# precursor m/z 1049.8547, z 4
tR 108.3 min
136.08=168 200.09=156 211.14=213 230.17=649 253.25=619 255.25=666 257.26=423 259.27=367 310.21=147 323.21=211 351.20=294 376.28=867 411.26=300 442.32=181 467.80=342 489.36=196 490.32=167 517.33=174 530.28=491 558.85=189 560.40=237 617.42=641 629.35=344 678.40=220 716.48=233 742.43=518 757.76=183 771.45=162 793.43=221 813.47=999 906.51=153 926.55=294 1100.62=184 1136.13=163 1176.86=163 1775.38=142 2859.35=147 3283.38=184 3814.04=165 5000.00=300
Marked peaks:
* 376.28 = y1 +K[TMT6plex]
* 489.36 = y2 +L
* 560.40 = y3 +A
* 617.42 = y4 +G
* 716.48 = y5 +V
* 442.32 = b2 +[TMT6plex]-LV
* 411.26 = b5++ +LHE
* 467.80 = b6++ +L
* 517.33 = b7++ +V
* 1100.62 = b19++
* 1136.13 = b20++ +A
* 757.76 = b20+++
* 558.85 = b8-H2O++
* 230.17 = cleaved tag
Peptide call: [TMT6plex]-LVLHELVTATPHLGASTTEAQEGVAIEIAEAVVGALK[TMT6plex]
Chance of being right: 90%
Modifications: a TMT 6/10/11-plex tag on the N-terminus and a TMT 6/10/11-plex tag on K37
Chemical formula: C182[13C]8H317N45[15N]2O58
Monoisotopic mass: 4195.3510 Da
Precursor mass error: +9.2 ppm
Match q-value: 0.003
From protein: D-3-phosphoglycerate dehydrogenase (KIW84_065891, A0A9D4WGM7)
Position in protein: 317-353
Protein's organism: Pisum sativum

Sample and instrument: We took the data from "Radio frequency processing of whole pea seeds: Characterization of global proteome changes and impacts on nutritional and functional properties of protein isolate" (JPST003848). Sample from Lathyrus oleraceus subsp. oleraceus. Sample details: material: seed protein isolate. Digested with trypsin. Acquired on Q Exactive.